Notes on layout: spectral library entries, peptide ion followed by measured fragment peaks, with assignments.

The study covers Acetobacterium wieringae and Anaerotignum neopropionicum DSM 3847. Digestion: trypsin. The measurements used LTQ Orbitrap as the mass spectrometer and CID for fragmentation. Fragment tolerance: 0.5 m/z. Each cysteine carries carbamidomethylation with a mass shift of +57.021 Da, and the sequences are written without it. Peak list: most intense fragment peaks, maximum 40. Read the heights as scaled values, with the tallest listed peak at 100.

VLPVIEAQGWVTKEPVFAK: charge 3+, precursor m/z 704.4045
509.86;1|566.44;1|589.28;1|606.20;2|631.34;1|
633.90;100 (y17 3+)|634.77;4|635.41;1|686.62;2 (y12-H2O 2+)|688.52;3|
689.40;2|690.38;1|695.22;9 (y12 2+)|731.04;1|776.00;2|
795.61;2|801.46;4 (y7-NH3)|802.46;2 (y7-NH3 isotope)|852.25;4 (y15 2+)|900.68;2|
901.77;2 (y16 2+)|950.27;41 (y17 2+)|1130.52;1|1131.65;2
Estimated confidence: 99%

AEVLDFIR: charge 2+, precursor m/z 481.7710
155.07;4|173.06;10 (a2)|175.15;3 (y1)|201.03;33 (b2)|255.12;3|
288.28;5 (y2)|300.04;17 (b3)|368.08;2|381.83;6 (y6 2+)|385.14;4 (a4)|
412.67;1|413.27;11 (b4)|435.39;12 (y3)|463.79;3|472.85;12 (precursor-H2O 2+)|
510.23;1|528.14;6 (b5)|550.35;48 (y4)|663.46;70 (y5)|675.23;2 (b6)|
748.42;1|762.58;100 (y6)|770.14;1|787.78;1|788.40;6 (b7)|
819.40;1|873.50;1 (y7-H2O)
Estimated confidence: 99%